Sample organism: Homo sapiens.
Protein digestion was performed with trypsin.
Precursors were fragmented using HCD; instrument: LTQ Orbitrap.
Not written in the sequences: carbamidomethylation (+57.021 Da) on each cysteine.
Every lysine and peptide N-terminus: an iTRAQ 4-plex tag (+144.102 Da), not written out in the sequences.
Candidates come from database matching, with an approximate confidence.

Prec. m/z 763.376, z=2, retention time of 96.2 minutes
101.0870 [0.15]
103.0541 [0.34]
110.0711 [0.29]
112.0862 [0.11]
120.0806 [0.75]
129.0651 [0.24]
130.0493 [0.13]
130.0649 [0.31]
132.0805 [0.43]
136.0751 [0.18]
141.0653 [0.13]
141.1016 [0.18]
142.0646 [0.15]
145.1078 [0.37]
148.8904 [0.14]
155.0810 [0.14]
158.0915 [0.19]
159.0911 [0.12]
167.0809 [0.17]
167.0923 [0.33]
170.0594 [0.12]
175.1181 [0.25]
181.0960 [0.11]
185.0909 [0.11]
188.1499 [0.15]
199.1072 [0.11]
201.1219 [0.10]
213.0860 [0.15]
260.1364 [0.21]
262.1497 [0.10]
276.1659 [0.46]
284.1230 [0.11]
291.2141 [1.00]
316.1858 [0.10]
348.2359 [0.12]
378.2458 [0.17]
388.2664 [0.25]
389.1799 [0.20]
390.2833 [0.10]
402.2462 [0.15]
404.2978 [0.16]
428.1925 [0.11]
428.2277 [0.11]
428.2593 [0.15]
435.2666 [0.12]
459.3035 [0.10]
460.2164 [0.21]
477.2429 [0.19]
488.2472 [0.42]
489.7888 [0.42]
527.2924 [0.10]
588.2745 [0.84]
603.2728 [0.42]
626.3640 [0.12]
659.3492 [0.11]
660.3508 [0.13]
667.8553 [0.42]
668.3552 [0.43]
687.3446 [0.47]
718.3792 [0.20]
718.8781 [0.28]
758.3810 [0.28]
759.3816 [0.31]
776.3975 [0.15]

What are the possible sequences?
1) DLDDFQSWLSR	0.99

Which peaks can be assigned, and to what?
{"y1": 175.1181, "y2": 262.1497, "y6": 776.3975, "b1": 260.1364, "b3": 488.2472, "b4": 603.2728, "y1-NH3": 158.0915, "y6-H2O": 758.3810, "y6-NH3": 759.3816, "imm R-NH3": 112.0862, "imm F": 120.0806, "imm W": 159.0911, "whole tag": 145.1078}

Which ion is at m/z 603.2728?
You are looking at b4 at m/z 603.2728, which corresponds to the first 4 residues (DLDD), charge 1+.

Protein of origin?
Spectrin beta chain, non-erythrocytic 1 (SPTBN1, Q01082), residues 1070 to 1080.

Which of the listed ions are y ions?
y1, y2 and y6.

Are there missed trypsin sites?
It has none.